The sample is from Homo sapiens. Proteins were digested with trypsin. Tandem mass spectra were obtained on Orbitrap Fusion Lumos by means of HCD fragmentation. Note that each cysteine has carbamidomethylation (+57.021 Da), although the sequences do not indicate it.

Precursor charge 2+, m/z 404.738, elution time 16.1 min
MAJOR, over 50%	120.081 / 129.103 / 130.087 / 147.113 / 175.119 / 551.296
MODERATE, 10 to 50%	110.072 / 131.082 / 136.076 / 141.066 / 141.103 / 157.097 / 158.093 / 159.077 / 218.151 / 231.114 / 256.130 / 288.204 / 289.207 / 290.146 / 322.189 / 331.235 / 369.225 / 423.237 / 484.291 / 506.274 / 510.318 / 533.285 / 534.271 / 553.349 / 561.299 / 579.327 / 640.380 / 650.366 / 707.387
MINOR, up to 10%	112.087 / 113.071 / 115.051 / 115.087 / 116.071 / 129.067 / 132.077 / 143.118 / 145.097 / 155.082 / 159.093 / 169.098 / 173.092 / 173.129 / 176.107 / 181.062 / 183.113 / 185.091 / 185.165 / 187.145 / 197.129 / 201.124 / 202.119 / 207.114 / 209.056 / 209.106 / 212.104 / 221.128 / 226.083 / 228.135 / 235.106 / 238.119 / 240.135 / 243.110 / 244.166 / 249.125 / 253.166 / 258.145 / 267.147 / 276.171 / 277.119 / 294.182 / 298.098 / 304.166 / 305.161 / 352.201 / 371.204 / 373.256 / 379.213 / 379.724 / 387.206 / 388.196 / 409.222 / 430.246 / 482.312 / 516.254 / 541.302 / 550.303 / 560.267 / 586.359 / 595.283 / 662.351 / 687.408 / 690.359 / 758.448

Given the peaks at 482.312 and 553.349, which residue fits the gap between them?
Delta = 71.037; match: alanine (A) (residue mass 71.037).

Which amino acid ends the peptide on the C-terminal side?
R (arginine).

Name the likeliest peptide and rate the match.
APSALPPR
Probability correct: 98%

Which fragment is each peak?
y1 at 175.12 | y3 at 369.23 | y4 at 482.31 | y5 at 553.35 | y6 at 640.38 | b2 at 169.10 | b3 at 256.13 | y1-NH3 at 158.09 | y3-NH3 at 352.20 | b3-H2O at 238.12 | a2 at 141.10 | a3 at 228.14 | imm(R-NH3) at 112.09

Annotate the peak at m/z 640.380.
The signal at m/z 640.380 is annotated y6: the last 6 residues (SALPPR), charge 1+.

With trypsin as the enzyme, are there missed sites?
None were missed.

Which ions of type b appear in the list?
b2 and b3.